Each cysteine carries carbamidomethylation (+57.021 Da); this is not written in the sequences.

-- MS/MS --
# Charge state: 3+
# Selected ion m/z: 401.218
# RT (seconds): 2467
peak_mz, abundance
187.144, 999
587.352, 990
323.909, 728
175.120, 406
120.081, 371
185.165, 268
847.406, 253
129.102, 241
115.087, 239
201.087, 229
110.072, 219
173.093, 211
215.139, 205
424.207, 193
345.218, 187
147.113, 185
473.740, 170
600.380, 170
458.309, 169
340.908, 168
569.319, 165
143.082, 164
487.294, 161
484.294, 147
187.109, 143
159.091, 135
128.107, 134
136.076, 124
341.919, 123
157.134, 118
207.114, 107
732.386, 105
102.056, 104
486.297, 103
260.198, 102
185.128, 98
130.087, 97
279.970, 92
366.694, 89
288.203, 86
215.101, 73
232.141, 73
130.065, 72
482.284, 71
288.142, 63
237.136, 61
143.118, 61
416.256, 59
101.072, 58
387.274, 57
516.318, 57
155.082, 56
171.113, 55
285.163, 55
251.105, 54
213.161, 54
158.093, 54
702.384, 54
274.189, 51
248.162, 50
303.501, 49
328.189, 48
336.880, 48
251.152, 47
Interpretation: AALVDYSHIGR
Match confidence: firm
Modifications: none; Chemical formula: C53H84N16O16; Monoisotopic mass: 1200.6251 Da; Explained intensity: 23%; Bonds covered: 8 of 10; From protein: DUF3889 domain-containing protein (KB449_34605, A0ABT6TTC2); Observed mass: 1200.632 Da; Residues whose order the peaks leave open: H8-I9
Fragment matches: immonium H at 110.072, a2 at 115.087, immonium Y at 136.076, b2 at 143.082, y1-NH3 at 158.093, y1 at 175.120, y2 at 232.141, y5 2+ at 285.163, int. LVD at 328.189, y6 2+ at 366.694, y7 2+ at 424.207, y8 2+ at 473.740, y4 at 482.284, y5 at 569.319, y6 at 732.386, y7 at 847.406

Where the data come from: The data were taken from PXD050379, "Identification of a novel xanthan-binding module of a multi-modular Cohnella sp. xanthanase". Sample origin: Cohnella sp. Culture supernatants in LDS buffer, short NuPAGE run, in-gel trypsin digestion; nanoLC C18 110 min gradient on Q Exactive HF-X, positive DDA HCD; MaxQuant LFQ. The sample: strain: 56 VKM B-36720; genome: JAZDQE000000000; material: culture supernatant (secretome); extract: in-gel tryptic digest. Protein cleavage by trypsin. These are HCD spectra.